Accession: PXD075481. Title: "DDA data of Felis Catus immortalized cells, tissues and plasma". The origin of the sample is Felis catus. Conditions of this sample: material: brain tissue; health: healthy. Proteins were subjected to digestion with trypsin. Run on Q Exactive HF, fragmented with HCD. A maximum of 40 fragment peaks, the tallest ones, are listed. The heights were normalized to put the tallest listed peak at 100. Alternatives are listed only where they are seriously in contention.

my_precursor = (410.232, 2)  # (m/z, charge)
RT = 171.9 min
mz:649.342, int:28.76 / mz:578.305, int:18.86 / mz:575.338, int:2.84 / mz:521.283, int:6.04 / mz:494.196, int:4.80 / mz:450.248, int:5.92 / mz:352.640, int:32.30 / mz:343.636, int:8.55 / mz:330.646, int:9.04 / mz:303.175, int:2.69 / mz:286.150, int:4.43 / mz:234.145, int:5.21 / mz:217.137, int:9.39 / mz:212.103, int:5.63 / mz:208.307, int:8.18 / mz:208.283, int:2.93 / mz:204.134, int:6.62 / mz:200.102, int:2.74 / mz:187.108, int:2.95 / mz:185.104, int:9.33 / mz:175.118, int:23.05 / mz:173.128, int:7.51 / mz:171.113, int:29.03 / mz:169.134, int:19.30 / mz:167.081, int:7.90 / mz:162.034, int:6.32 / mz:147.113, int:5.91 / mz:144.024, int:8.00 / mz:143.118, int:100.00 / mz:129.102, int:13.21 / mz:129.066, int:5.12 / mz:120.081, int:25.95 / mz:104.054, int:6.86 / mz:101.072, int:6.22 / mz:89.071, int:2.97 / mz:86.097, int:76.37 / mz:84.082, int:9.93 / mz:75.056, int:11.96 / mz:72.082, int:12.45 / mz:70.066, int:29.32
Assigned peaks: 175.118 = y1, 303.175 = y2, 450.248 = y3, 521.283 = y4, 578.305 = y5, 649.342 = y6, 171.113 = b2, 286.150 = y2-NH3, 143.118 = a2, 129.066 = internal AG, 200.102 = internal AGA, 86.097 = imm. L/I, 101.072 = imm. Q, 120.081 = imm. F
ID: GIAGAFQR
Confidence: firm, 99%
Not ruled out: none close
Chemical formula: C36H58N12O10 | Bonds covered: 6 of 7 | Measured neutral mass: 818.449 Da | Stretches of unproven order: G1-I2